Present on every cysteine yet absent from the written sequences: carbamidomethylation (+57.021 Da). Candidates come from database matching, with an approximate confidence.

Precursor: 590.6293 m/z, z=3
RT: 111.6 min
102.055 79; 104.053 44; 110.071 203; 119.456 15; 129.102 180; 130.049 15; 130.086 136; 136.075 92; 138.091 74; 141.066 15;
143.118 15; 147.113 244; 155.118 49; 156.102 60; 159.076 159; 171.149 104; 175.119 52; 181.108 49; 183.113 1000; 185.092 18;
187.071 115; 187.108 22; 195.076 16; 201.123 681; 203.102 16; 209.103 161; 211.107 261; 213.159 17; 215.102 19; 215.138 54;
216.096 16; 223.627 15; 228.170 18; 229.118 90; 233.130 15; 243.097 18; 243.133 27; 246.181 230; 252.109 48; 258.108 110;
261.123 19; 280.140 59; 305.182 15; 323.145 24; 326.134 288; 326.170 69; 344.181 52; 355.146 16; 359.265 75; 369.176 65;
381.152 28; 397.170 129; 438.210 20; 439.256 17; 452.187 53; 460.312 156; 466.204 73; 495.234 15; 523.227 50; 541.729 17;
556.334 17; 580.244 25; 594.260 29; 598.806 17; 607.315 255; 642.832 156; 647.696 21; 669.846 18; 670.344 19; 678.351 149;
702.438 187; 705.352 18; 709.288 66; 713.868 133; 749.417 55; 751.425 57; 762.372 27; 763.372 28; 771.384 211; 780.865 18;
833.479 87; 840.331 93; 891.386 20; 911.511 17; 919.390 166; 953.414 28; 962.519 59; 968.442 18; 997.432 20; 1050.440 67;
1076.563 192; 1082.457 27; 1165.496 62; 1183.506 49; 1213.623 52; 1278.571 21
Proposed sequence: no reliable match
Neutral mass: 1768.866 Da

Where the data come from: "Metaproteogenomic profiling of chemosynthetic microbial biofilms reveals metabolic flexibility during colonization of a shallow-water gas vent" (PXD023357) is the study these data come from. Experimental condition: organism: microbial mat metagenome (Epsilon- and Gammaproteobacteria); material: filamentous microbial biofilm; setting: shallow-water marine gas vent, about 3 m depth; extract: total protein, Laemmli buffer and urea, in-gel trypsin digest; method: label-free nanoLC-MS/MS, C18, Q Exactive HF, data-dependent acquisition. Peptides were produced with trypsin as the protease.